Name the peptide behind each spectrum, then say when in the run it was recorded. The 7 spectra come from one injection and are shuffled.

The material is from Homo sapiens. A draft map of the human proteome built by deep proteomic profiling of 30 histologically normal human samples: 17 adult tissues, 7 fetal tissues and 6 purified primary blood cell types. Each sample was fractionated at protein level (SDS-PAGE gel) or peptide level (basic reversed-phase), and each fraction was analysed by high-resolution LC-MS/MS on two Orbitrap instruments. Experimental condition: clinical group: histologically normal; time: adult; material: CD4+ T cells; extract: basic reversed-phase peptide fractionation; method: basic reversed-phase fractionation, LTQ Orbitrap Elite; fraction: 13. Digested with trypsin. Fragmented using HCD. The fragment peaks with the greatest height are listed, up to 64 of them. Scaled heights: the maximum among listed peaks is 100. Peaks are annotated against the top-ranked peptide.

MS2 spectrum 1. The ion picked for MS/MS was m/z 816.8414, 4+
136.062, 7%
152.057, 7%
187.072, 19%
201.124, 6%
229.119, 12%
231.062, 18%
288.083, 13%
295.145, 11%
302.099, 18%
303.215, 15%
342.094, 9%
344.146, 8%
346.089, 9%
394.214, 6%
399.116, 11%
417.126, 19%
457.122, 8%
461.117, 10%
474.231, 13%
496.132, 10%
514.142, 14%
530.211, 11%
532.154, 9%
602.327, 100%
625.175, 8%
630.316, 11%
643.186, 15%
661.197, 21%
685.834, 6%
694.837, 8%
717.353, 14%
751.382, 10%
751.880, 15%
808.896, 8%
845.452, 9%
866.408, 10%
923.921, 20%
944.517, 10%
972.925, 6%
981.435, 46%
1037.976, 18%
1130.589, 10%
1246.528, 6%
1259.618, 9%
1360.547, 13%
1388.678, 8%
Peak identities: 303.215 = y2 +RK; 602.327 = y5 +PSD; 717.353 = y6 +D; 845.452 = y7 +K; 944.517 = y8 +V; 1130.589 = y10 +GE; 1259.618 = y11 +E; 630.316 = y11^2; 1388.678 = y12 +E; 694.837 = y12^2; 751.382 = y13^2 +L; 808.896 = y14^2 +D; 866.408 = y15^2 +D; 923.921 = y16^2 +D; 981.435 = y17^2 +D; 1037.976 = y18^2 +I; 532.154 = b5; 661.197 = b6 +E; 685.834 = y12-H2O^2; 972.925 = y17-NH3^2; 342.094 = b3-H2O; 457.122 = b4-H2O; 514.142 = b5-H2O; 643.186 = b6-H2O; 187.072 = GE internal; 201.124 = ID-CO internal; 229.119 = ID internal; 231.062 = DD internal; 288.083 = DDG internal; 302.099 = DGE internal; 344.146 = IDD internal; 346.089 = DDD internal; 417.126 = DDGE internal; 461.117 = DDDD internal; 751.880 = y13^2 M+1
Candidates:
  EDDDGEIDDGEIDDDDLEEGEVKDPSDRK: 0.99
Retention time: 43.9 min

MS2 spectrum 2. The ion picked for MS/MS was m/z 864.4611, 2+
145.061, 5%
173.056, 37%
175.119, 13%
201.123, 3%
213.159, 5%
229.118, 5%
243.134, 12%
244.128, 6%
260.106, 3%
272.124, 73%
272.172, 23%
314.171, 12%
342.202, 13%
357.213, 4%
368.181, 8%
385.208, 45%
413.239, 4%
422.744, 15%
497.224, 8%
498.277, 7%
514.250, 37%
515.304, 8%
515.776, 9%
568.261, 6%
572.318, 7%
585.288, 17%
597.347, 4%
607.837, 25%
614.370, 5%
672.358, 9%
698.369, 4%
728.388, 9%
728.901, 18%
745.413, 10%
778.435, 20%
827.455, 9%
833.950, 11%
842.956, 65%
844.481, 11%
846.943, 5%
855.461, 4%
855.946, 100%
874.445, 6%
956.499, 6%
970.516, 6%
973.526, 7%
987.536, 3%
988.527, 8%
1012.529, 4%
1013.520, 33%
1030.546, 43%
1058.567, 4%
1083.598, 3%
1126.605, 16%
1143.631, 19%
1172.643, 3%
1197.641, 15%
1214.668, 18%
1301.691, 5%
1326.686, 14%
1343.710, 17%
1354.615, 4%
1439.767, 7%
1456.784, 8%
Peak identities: 175.119 = y1 +R; 272.172 = y2 +P; 515.304 = y4 +SR; 614.370 = y5 +V; 745.413 = y6 +M; 844.481 = y7 +V; 422.744 = y7^2; 973.526 = y8 +E; 1030.546 = y9 +G; 515.776 = y9^2; 1143.631 = y10 +L; 572.318 = y10^2; 1214.668 = y11 +A; 607.837 = y11^2; 1343.710 = y12 +E; 672.358 = y12^2; 1456.784 = y13 +L; 728.901 = y13^2; 778.435 = y14^2 +V; 173.056 = b1 +(carb)-E; 272.124 = b2 +V; 385.208 = b3 +L; 514.250 = b4 +E; 585.288 = b5 +A; 698.369 = b6 +L; 498.277 = y4-NH3; 597.347 = y5-NH3; 728.388 = y6-NH3; 827.455 = y7-NH3; 956.499 = y8-NH3; 1012.529 = y9-H2O; 1013.520 = y9-NH3; 1126.605 = y10-NH3; 1197.641 = y11-NH3; 1326.686 = y12-NH3; 1439.767 = y13-NH3; 145.061 = a1; 244.128 = a2; 357.213 = a3; 855.461 = precursor-H2O^2; 855.946 = precursor-NH3^2; 201.123 = EV-CO internal; 213.159 = VL internal; 229.118 = EV internal; 243.134 = LE internal; 314.171 = LEA internal; 342.202 = VLE internal; 413.239 = VLEA internal
Candidates:
  (carb)-EVLEALGEVMVSRPR: 0.99
Retention time: 77.2 min

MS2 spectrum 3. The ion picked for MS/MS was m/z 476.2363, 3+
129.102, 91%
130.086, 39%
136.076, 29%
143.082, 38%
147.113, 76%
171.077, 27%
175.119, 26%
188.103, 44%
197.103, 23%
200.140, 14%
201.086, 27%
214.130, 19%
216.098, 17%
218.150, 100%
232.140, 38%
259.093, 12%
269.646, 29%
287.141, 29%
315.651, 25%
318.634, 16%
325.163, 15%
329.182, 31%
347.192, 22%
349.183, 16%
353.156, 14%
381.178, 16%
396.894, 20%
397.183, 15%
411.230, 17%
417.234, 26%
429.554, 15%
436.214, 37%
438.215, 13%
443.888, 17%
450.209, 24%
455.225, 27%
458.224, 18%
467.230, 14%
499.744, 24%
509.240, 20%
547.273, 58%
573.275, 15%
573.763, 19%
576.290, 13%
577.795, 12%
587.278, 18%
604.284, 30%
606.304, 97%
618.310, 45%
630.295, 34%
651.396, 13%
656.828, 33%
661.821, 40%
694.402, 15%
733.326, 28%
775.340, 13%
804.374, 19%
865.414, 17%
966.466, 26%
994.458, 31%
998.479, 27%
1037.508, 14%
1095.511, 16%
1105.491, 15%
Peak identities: 147.113 = y1 +K; 218.150 = y2 +A; 347.192 = y3 +E; 547.273 = y5 +AE; 618.310 = y6 +A; 804.374 = y8 +GE; 998.479 = y10 +PP; 499.744 = y10^2; 577.795 = y11^2 +R; 606.304 = y12^2 +G; 656.828 = y13^2 +T; 216.098 = b2 +NT; 129.102 = y1-H2O; 130.086 = y1-NH3; 200.140 = y2-H2O; 329.182 = y3-H2O; 458.224 = y4-H2O; 467.230 = b10-H2O^2; 188.103 = a2; 381.178 = PPGE internal
Candidates:
  NTGRPPGEAAEEAK: 0.99
Retention time: 11.4 min

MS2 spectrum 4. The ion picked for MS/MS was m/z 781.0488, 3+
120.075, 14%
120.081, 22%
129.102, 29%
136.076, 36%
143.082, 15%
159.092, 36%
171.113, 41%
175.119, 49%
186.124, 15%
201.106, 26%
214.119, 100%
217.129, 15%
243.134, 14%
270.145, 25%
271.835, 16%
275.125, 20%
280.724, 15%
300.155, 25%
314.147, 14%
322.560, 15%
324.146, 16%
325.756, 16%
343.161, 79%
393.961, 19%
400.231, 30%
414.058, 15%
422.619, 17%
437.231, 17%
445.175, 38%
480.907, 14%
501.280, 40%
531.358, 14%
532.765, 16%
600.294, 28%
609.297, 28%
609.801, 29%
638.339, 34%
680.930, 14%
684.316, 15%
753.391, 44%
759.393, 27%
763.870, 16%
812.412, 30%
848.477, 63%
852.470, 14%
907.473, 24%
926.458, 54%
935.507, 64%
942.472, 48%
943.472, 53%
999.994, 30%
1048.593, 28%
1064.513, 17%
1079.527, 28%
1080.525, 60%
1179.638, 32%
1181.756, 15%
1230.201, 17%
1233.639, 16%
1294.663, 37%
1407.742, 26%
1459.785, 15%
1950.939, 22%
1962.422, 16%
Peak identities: 175.119 = y1 +R; 400.231 = y3 +PQ; 501.280 = y4 +T; 638.339 = y5 +H; 848.477 = y7 +PI; 935.507 = y8 +S; 1048.593 = y9 +L; 1179.638 = y10 +M; 1294.663 = y11 +D; 1407.742 = y12 +L; 812.412 = y14^2 +TD; 926.458 = y16^2 +PM; 999.994 = y17^2 +F; 1064.513 = y18^2 +E; 214.119 = b2 +(carb)-GL; 343.161 = b3 +E; 186.124 = a2; 243.134 = LE internal; 445.175 = PMTD internal; 120.081 = imm F
Candidates:
  (carb)-GLEFPMTDLDMLSPIHTPQR: 0.99
Retention time: 76.1 min

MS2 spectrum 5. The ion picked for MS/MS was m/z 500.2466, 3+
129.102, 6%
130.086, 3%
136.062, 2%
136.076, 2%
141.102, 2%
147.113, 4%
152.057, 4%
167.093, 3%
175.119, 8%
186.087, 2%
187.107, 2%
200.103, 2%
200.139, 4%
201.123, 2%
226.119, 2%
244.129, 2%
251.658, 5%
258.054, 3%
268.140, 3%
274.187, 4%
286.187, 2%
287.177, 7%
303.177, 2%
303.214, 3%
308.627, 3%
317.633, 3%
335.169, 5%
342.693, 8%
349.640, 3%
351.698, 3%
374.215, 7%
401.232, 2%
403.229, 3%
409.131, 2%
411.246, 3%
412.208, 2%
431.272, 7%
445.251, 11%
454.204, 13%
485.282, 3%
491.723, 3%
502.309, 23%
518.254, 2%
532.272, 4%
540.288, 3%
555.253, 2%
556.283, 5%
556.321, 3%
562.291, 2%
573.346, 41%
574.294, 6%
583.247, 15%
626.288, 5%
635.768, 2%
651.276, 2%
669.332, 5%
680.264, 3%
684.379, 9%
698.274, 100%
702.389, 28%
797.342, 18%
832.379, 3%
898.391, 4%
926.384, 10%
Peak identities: 147.113 = y1 +K; 303.214 = y2 +R; 431.272 = y3 +Q; 502.309 = y4 +A; 251.658 = y4^2; 573.346 = y5 +A; 287.177 = y5^2; 702.389 = y6 +E; 351.698 = y6^2; 401.232 = y7^2 +V; 268.140 = b2 +(pyro)-QR; 454.204 = b4 +AD; 583.247 = b5 +E; 698.274 = b6 +D; 349.640 = b6^2; 797.342 = b7 +V; 926.384 = b8 +E; 129.102 = y1-H2O; 130.086 = y1-NH3; 286.187 = y2-NH3; 485.282 = y4-NH3; 556.321 = y5-NH3; 684.379 = y6-H2O; 342.693 = y6-H2O^2; 680.264 = b6-H2O; 555.253 = a5; 898.391 = a8; 200.103 = AQ internal
Candidates:
  (pyro)-QRADEDVEAAQRK: 0.99
Retention time: 16.8 min

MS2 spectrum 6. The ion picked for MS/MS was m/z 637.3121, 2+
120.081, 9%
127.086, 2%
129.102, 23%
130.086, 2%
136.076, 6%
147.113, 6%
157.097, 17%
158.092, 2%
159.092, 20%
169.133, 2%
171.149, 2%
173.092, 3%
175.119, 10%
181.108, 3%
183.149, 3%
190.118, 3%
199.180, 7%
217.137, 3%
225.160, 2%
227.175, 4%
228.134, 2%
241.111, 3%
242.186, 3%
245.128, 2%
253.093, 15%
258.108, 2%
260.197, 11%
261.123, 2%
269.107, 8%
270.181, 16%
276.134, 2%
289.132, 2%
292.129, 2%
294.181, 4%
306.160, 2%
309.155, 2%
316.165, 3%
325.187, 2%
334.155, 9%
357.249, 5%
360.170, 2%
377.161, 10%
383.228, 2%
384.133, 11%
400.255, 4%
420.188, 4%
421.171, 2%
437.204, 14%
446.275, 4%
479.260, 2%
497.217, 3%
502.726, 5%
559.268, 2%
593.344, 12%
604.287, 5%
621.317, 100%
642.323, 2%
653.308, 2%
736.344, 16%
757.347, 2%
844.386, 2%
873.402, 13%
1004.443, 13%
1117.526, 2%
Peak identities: 175.119 = y1 +R; 306.160 = y2 +M; 621.317 = y5 +PFA; 736.344 = y6 +D; 873.402 = y7 +H; 437.204 = y7^2; 1004.443 = y8 +M; 502.726 = y8^2; 1117.526 = y9 +I; 559.268 = y9^2; 157.097 = b1 +(carb)-I; 270.181 = b2 +I; 653.308 = b5 +MHD; 158.092 = y1-NH3; 289.132 = y2-NH3; 360.170 = y3-NH3; 604.287 = y5-NH3; 129.102 = a1; 242.186 = a2; 241.111 = MH-CO internal; 245.128 = PF internal; 253.093 = HD internal; 269.107 = MH internal; 316.165 = PFA internal; 384.133 = MHD internal; 497.217 = IMHD internal; 120.081 = imm F
Candidates:
  (carb)-IIMHDPFAMR: 0.99
Retention time: 66.8 min

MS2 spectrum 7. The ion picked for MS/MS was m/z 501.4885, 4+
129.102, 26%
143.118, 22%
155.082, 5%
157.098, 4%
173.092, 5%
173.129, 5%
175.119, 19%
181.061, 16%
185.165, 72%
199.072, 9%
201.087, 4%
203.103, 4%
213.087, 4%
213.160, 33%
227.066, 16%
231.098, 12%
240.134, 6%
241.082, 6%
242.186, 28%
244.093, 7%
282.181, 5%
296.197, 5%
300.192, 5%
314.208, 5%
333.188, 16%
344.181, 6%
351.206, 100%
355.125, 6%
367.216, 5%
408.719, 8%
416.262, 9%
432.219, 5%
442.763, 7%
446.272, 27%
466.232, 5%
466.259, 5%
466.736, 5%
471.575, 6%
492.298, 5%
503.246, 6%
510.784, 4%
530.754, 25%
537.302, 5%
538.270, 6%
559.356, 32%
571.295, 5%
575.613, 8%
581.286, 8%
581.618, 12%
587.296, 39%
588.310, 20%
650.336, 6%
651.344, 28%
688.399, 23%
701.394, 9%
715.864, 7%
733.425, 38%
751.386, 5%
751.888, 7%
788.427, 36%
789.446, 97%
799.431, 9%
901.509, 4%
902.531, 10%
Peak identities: 175.119 = y1 +R; 432.219 = y3 +QE; 351.206 = y5^2 +IR; 408.719 = y6^2 +D; 466.232 = y7^2 +D; 530.754 = y8^2 +E; 587.296 = y9^2 +L; 651.344 = y10^2 +K; 715.864 = y11^2 +E; 751.386 = y12^2 +A; 571.295 = y4-NH3; 227.066 = b2-H2O; 355.125 = b3-H2O; 466.736 = y7^2 M+1; 751.888 = y12^2 M+1
Candidates:
  EDQEAEKLEDDIRQER: 0.99
Retention time: 44.9 min